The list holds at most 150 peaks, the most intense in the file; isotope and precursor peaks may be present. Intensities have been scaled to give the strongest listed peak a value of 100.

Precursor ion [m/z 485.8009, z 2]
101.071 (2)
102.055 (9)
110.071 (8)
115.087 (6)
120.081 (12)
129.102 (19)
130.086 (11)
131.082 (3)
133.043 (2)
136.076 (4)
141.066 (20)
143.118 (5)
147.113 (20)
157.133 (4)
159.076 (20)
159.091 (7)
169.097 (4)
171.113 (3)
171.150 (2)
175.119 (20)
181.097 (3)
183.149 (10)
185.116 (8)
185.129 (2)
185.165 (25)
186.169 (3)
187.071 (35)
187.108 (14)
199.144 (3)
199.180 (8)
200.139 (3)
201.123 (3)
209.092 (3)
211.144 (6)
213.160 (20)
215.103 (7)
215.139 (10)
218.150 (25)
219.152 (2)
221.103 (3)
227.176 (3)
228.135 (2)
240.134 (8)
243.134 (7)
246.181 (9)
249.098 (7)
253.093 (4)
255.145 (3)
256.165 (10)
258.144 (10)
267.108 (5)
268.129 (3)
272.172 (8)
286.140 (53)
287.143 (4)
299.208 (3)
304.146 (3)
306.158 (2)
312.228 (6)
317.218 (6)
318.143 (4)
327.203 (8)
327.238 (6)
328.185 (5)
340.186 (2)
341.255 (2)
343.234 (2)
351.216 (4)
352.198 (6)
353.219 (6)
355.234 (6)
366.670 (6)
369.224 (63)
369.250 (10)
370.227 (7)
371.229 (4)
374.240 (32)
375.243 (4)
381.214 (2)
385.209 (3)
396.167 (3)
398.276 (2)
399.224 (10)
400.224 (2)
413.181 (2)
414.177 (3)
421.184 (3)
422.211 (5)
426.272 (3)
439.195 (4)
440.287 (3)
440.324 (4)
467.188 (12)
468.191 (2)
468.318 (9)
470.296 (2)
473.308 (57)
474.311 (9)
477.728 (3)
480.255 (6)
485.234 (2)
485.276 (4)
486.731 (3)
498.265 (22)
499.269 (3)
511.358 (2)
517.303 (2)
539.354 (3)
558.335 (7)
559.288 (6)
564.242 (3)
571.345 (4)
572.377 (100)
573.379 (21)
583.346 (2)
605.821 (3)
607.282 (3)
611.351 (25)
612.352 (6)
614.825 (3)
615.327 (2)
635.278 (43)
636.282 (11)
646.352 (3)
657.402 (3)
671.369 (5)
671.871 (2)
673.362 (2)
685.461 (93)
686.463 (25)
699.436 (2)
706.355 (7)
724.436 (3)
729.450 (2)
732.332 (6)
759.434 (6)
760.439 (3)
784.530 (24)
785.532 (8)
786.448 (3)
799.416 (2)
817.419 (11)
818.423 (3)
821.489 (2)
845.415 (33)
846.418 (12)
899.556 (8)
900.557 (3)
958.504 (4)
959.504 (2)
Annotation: 147.11 = y_1, 218.15 = y_2, 317.22 = y_3, 374.24 = y_4, 473.31 = y_5, 572.38 = y_6, 685.46 = y_7, 343.23 = y_7²⁺, 784.53 = y_8, 899.56 = y_9, 187.07 = b_2, 286.14 = b_3, 399.22 = b_4, 129.10 = y_1-H2O, 130.09 = y_1-NH3, 200.14 = y_2-H2O, 201.12 = y_2-NH3, 299.21 = y_3-H2O, 268.13 = b_3-H2O, 381.21 = b_4-H2O, 159.08 = a_2, 258.14 = a_3, 371.23 = a_4, 143.12 = int. VA-CO, 171.11 = int. VA, 171.15 = int. VV-CO, 185.17 = int. VL-CO, 187.11 = int. DV-CO, 199.14 = int. VV, 213.16 = int. VL, 215.10 = int. DV, 228.14 = int. GVA, 256.17 = int. VVG, 312.23 = int. VLV, 327.20 = int. VGVA, 328.19 = int. DVL, 355.23 = int. VVGV, 369.25 = int. LVVG, 186.17 = int. VL-CO isotope, 219.15 = y_2 isotope, 287.14 = b_3 isotope, 375.24 = y_4 isotope, 400.22 = b_4 isotope, 474.31 = y_5 isotope, 573.38 = y_6 isotope, 686.46 = y_7 isotope, 785.53 = y_8 isotope, 900.56 = y_9 isotope
Interpretation: ADVLVVGVAK (0.99)
Mods: none
Formula: C44H79N11O13
Calculated monoisotopic mass: 969.5859 Da
Cleavages seen: 9 of 9
Organism: Streptomyces albidoflavus
Order taken from the database: none

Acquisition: The protease used was trypsin. MS2 spectra: HCD, acquired on Orbitrap Exploris 480.